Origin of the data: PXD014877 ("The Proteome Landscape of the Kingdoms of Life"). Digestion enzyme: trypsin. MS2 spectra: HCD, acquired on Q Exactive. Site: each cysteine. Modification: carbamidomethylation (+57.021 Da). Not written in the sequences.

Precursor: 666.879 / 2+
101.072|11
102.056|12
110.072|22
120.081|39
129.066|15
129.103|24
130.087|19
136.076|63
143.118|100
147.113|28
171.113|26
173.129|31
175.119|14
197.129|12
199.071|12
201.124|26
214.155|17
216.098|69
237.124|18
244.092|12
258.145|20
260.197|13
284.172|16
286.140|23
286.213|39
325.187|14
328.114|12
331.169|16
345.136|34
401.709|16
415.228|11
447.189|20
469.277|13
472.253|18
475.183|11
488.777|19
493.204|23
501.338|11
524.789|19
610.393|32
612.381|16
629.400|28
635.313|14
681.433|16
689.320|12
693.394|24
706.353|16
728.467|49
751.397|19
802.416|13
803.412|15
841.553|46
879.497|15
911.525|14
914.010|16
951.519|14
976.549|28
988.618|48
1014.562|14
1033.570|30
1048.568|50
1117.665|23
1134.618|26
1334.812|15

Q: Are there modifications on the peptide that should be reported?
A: No, nothing to report.

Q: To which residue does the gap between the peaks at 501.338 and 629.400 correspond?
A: That is a gap of 128.062, so it matches glutamine (Q) (residue mass 128.059).

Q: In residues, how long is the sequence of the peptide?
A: Peptide length = 11 residues.

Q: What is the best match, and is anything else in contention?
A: TNEFLVQQIIK
Posterior probability: 99%

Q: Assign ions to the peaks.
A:
101.072  Imm-Q
102.056  Imm-E
120.081  Imm-F
129.103  y1-H2O
130.087  y1-NH3
147.113  y1
199.071  b2-NH3
216.098  b2
260.197  y2
328.114  b3-NH3
469.277  internal-LVQQ
475.183  b4-NH3
501.338  y4
629.400  y5
728.467  y6
841.553  y7
988.618  y8
1117.665  y9

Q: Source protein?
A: Testis-expressed protein 10 homolog (TEX10, Q5ZM41, Gallus gallus), residues 877 to 887.

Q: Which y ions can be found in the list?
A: y1, y2, y4, y5, y6, y7, y8 and y9.

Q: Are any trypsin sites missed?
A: No, none.